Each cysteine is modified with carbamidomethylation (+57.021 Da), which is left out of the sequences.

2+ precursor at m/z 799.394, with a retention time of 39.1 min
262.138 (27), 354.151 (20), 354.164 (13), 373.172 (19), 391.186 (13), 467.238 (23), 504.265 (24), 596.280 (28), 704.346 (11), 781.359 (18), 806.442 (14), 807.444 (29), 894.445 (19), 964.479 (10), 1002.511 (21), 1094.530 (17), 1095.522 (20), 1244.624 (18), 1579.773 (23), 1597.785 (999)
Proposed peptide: QGWIE(-h2o)GQIAEIEDK, probability 35%
Measured neutral mass: 1596.773 Da
Annotation: 1597.785 prec+, 596.280 b(5)+, 262.138 y(2)+, 504.265 y(4)+, 467.238 b(4)-H2O+, 1002.511 y(9)+, 354.151 b(3)-H2O+, 1095.522 y(10)-H2O+, 894.445 b(8)+, 373.172 y(3)-H2O+, 781.359 b(7)+, 1094.530 b(10)+, 391.186 y(3)+, 704.346 y(6)+

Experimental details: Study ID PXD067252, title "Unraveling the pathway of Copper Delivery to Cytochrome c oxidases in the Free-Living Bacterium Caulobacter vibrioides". Taxonomy: Caulobacter vibrioides NA1000. The proteins were cleaved with trypsin. Data acquired on timsTOF Pro.